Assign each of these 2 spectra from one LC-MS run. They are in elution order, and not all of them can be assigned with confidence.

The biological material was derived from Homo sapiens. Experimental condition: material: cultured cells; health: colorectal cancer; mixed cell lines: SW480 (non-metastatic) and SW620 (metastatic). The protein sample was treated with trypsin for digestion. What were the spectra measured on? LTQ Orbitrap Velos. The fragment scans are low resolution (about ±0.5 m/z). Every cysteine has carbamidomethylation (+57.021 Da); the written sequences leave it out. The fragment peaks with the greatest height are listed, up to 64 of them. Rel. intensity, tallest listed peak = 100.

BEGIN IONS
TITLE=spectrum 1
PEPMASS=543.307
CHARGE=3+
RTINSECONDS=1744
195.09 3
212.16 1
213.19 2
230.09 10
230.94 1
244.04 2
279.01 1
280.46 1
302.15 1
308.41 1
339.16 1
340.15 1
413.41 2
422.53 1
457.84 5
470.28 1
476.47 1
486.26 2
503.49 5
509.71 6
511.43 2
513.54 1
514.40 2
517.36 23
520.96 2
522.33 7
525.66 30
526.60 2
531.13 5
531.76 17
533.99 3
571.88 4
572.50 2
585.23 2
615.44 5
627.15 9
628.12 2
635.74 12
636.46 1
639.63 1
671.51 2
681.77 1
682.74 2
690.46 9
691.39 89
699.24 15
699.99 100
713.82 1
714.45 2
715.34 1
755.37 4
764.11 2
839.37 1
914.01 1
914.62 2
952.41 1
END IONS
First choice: no confident match

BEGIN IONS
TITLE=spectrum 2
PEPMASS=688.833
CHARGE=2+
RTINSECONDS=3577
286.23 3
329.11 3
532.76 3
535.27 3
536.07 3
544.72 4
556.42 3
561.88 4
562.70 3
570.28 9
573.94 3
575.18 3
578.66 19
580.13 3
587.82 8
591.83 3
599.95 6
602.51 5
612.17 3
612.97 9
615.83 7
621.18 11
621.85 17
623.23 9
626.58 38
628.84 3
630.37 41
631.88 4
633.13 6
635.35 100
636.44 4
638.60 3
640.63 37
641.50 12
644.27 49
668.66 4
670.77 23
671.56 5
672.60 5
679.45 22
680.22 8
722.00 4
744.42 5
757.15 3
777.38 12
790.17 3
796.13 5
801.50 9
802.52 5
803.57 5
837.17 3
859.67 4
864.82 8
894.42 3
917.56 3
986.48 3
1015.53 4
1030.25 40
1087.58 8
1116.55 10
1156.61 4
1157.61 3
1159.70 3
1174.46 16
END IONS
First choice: no confident match